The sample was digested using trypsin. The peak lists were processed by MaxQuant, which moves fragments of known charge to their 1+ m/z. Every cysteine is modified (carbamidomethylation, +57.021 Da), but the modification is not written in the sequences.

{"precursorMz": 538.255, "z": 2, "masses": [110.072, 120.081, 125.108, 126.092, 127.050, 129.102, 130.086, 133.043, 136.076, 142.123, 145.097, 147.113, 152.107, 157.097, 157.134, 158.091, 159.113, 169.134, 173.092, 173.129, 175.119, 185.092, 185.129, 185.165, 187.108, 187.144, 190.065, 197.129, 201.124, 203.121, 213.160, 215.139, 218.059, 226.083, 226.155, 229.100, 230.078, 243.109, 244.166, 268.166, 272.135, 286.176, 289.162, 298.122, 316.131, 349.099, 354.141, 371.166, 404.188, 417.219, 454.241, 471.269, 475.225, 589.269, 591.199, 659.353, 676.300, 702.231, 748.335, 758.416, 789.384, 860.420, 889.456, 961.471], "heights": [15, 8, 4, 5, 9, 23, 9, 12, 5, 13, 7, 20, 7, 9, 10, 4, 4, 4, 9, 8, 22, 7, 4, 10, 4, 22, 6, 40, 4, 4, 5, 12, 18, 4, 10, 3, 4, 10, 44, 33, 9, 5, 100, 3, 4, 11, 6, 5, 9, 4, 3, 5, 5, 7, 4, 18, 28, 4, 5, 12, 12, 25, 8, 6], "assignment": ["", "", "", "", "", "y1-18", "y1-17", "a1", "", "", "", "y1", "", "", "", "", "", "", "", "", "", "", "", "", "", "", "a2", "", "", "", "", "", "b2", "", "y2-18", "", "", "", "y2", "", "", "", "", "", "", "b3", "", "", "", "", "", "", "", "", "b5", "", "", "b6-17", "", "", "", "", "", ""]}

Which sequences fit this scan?
CGMQNQIPK (secure)

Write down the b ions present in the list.
b2, b3 and b5.

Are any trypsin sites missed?
None were missed.

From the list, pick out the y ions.
y1 and y2.